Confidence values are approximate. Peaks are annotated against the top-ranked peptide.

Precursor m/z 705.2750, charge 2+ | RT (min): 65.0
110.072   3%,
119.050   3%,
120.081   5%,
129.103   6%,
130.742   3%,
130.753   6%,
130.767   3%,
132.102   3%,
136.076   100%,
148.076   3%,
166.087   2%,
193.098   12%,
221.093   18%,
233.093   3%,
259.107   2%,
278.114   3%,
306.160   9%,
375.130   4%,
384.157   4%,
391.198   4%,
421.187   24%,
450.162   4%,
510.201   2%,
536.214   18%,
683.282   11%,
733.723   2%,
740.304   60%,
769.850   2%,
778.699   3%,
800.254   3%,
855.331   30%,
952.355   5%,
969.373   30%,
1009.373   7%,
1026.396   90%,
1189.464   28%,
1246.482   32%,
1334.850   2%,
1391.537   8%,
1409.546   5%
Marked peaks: 306.160 y2+, 421.187 y3+, 536.214 y4+, 683.282 y5+, 740.304 y6+, 855.331 y7+, 969.373 y8+, 1026.396 y9+, 1189.464 y10+, 1246.482 y11+, 221.093 b2+, 384.157 b3+, 952.355 y8-NH3+, 1009.373 y9-NH3+, 193.098 a2+, 1409.546 prec+, 278.114 int(GYG), 450.162 int(YGND), 120.081 imm. F, 136.076 imm. Y
Ranking:
1. YGYGNDGFDDRM [99%]
Modifications: none
Mass error: +0.0 ppm
Matched intensity: 88%
Cleavages seen: 10 of 11
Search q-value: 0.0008
Protein's organism: Homo sapiens
Residues whose order the peaks leave open: R11-M12

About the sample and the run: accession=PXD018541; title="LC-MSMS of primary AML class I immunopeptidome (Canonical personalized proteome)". Source species: Homo sapiens. Recorded for this sample: material: xenograft tumor from NSG mouse; clinical group: acute myeloid leukemia; extract: MHC class I peptides. No digest: the peptides were measured without adding a protease. Measured on Q Exactive HF.